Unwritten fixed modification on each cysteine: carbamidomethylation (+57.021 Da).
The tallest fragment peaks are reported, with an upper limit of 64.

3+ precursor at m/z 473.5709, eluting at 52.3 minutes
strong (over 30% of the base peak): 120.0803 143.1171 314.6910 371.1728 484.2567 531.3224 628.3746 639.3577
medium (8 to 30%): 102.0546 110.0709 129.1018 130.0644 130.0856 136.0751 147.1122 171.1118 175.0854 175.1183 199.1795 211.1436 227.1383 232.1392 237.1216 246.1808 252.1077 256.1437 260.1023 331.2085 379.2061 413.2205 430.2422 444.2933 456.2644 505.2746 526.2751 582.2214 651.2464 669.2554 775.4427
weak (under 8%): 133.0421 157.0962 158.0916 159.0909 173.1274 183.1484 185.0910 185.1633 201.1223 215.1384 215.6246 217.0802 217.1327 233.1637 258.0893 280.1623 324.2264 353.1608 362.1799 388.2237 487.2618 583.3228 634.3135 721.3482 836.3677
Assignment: CPLLVDSEGW(+15.99)VK (more likely than not)
Annotation:
| m/z | ion |
|---|---|
| 371.1728 | b3 |
| 484.2567 | b4 |
| 129.1018 | y1-H2O |
| 147.1122 | y1 |
| 430.2422 | y3-H2O |
| 102.0546 | Imm-E |
| 246.1808 | y2 |
| 505.2746 | y4 |
| 130.0856 | y1-NH3 |
| 456.2644 | a4 |
| 583.3228 | b5 |
| 159.0909 | Imm-W |
| 634.3135 | y5 |
| 721.3482 | y6 |
| 487.2618 | y4-H2O |
| 258.0893 | b2 |
| 133.0421 | a1 |
| 836.3677 | y7 |
| 353.1608 | b3-H2O |

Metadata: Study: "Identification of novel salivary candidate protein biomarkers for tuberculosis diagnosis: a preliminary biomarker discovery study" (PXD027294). Organism(s): Homo sapiens. The sample: material: saliva. Peptides were produced with trypsin as the protease. Acquisition details: instrument Q Exactive, fragmentation HCD.